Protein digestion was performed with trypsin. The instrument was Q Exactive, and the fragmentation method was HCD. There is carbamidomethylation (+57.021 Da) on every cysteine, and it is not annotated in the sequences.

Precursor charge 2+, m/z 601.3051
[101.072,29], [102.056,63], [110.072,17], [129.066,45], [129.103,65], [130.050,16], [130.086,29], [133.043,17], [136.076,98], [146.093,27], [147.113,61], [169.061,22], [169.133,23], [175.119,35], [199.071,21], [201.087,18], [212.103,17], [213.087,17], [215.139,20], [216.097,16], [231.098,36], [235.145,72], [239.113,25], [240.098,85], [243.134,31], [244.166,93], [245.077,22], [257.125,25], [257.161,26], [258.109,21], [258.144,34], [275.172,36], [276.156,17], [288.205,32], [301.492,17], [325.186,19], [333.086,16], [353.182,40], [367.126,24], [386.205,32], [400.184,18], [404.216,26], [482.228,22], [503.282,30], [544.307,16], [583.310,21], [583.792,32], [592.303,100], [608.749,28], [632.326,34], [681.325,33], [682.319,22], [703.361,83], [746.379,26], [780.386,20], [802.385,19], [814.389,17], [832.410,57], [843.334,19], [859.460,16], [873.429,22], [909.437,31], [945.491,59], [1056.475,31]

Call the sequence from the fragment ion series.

The uncharged mass of the precursor at m/z 601.3051 (2+) is 1200.596 Da.

y series, read from the C-terminus, starting from water plus a proton (19.018):
y1 147.113: +128.095 = K
y2 275.172: +128.059 = Q
y3 404.216: +129.044 = E
y4 503.282: +99.066 = V
y5 632.326: +129.044 = E
y6 703.361: +71.035 = A
y7 832.410: +129.049 = E
y8 945.491: +113.081 = L/I
Difference between MH+ and the last y ion: 256.11 = perhaps Q + Q

Putting the steps together: <256.11>LEAEVEQK. This is not a full sequence. L is written for L/I.

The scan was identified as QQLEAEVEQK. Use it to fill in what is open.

256.11 Da is QQ, whose residues add up to 256.117.
Whole peptide: calculated 1200.599 Da, measured 1200.596.

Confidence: secure
Fragment ions:
  592.30 p-H2O++
  240.10 b2-NH3
  703.36 y6
  129.10 y1-H2O
  102.06 imm E
  147.11 y1
  945.49 y8
  832.41 y7
  353.18 b3-NH3
  275.17 y2
  632.33 y5
  258.14 y2-NH3
  681.33 b6-H2O
  386.21 y3-H2O
  243.13 LE internal
  909.44 b8-H2O
  503.28 y4
  101.07 a1
  130.09 y1-NH3
  257.16 y2-H2O
  404.22 y3
  239.11 b2-H2O
  257.13 b2
  482.23 b4-NH3
  258.11 EQ internal
  215.14 LE-CO internal
  780.39 b7-H2O
  201.09 EA internal
  814.39 y7-H2O